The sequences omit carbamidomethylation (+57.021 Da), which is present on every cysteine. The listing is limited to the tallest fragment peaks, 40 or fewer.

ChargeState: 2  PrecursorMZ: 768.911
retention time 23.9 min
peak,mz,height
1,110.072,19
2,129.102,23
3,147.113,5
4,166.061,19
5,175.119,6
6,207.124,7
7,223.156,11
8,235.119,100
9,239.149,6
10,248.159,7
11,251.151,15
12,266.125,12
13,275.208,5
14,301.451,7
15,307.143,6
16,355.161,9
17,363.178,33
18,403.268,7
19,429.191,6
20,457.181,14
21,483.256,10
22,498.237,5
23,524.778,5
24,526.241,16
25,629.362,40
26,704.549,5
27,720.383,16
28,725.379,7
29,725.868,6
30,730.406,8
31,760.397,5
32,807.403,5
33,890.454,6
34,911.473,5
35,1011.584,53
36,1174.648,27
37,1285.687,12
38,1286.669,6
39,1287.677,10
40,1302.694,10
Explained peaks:
| m/z | ion |
|---|---|
| 147.113 | y1 |
| 275.208 | y2 |
| 403.268 | y3 |
| 629.362 | y5 |
| 730.406 | y6 |
| 1011.584 | y9 |
| 1174.648 | y10 |
| 1302.694 | y11 |
| 720.383 | y12²⁺ |
| 235.119 | b2 |
| 363.178 | b3 |
| 526.241 | b4 |
| 129.102 | y1-H2O |
| 1285.687 | y11-NH3 |
| 890.454 | b8-H2O |
| 207.124 | a2 |
| 760.397 | parent-NH3²⁺ |
| 266.125 | int(HQ) |
| 355.161 | int(PEQ) |
| 429.191 | int(HQY) |
| 483.256 | int(PEQK) |
| 110.072 | imm. H |
Top candidate: PHQYPALTPEQKK
ID confidence: confident
Formula: C70H109N19O20
Monoisotopic mass: 1535.8096 Da
Explained intensity: 75%
Bonds covered: 9 of 12
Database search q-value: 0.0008
Taxon: Equus caballus
Observed mass: 1535.807 Da
Stretches of unproven order: P5-L7, P9-E10

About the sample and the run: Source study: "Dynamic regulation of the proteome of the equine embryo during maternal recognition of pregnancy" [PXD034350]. The sample was sourced from Equus caballus. The study examines how the proteome and transcriptome of the equine embryo change during maternal recognition of pregnancy. Embryos were collected by uterine flushing from mares on days 10 to 13 after ovulation, and proteins were compared mainly between small (≤5 mm) and large (≥7 mm) embryos. Sample details: material: embryo (conceptus). Protease for the digest: trypsin. The fragmentation method was HCD, and the measurements were made on Q Exactive HF.